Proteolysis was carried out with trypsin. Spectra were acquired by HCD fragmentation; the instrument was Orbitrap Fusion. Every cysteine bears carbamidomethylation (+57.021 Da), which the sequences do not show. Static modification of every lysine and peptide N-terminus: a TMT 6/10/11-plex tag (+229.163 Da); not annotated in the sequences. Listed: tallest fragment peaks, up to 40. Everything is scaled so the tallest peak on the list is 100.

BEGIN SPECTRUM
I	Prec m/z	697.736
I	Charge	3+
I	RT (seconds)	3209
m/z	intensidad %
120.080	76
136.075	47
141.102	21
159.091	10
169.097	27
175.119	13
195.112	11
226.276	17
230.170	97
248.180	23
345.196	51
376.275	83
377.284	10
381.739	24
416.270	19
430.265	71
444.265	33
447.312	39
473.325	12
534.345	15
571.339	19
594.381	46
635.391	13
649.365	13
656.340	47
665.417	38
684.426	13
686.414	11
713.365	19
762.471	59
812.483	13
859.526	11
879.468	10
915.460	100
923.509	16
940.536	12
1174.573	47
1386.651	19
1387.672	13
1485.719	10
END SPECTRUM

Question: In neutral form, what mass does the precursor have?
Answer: Subtract 1.00728 from the m/z and multiply the result by 3: 2090.186 Da.

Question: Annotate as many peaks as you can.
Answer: 376.275 is y1 +K, 534.345 is y3 +GT, 635.391 is y4 +T, 571.339 is b3 +QVN, 684.426 is b4 +L, 812.483 is b5 +Q, 940.536 is b6 +Q, 923.509 is b6-NH3, 120.080 is F immonium, 230.170 is tag ion

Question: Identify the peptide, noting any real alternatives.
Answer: QVNLQQFIQQTGTK (confident)